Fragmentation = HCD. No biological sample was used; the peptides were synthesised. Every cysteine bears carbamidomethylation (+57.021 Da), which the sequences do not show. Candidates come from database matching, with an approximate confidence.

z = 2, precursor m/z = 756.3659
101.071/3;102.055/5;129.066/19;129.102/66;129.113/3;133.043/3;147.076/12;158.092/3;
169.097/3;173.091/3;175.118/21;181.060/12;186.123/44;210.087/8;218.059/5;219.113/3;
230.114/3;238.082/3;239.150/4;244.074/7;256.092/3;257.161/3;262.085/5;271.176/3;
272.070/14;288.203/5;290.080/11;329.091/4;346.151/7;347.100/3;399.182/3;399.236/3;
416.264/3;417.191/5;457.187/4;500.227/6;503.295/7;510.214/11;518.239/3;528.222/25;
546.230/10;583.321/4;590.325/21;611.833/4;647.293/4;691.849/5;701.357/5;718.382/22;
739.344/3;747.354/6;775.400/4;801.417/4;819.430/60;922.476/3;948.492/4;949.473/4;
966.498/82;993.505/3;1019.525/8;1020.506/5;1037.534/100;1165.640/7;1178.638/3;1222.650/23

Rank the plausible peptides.
ECGKAFTQSSQLR
Confidence: confident, 99%

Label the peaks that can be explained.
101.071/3 [imm Q];102.055/5 [a1];129.066/19 [?];129.102/66 [?];129.113/3 [imm R];133.043/3 [imm C(cam)];147.076/12 [?];158.092/3 [y1-NH3];
169.097/3 [?];173.091/3 [?];175.118/21 [y1];181.060/12 [?];186.123/44 [GK internal];210.087/8 [?];218.059/5 [CG internal];219.113/3 [AF internal];
230.114/3 [TQ internal];238.082/3 [?];239.150/4 [?];244.074/7 [?];256.092/3 [?];257.161/3 [GKA internal];262.085/5 [a2];271.176/3 [y2-NH3];
272.070/14 [b2-H2O];288.203/5 [y2];290.080/11 [b2];329.091/4 [b3-H2O];346.151/7 [CGK internal];347.100/3 [b3];399.182/3 [?];399.236/3 [y3-NH3];
416.264/3 [y3];417.191/5 [CGKA internal];457.187/4 [b4-H2O];500.227/6 [?];503.295/7 [y4];510.214/11 [?];518.239/3 [a5];528.222/25 [b5-H2O];
546.230/10 [b5];583.321/4 [y10++];590.325/21 [y5];611.833/4 [y11++];647.293/4 [?];691.849/5 [y12++];701.357/5 [y6-NH3];718.382/22 [y6];
739.344/3 [?];747.354/6 [parent-H2O++];775.400/4 [?];801.417/4 [y7-H2O];819.430/60 [y7];922.476/3 [?];948.492/4 [y8-H2O];949.473/4 [y8-NH3];
966.498/82 [y8];993.505/3 [?];1019.525/8 [y9-H2O];1020.506/5 [y9-NH3];1037.534/100 [y9];1165.640/7 [y10];1178.638/3 [?];1222.650/23 [y11]

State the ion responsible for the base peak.
The peak at m/z 1037.534 comes from y9, that is, the last 9 residues (AFTQSSQLR), charge 1+.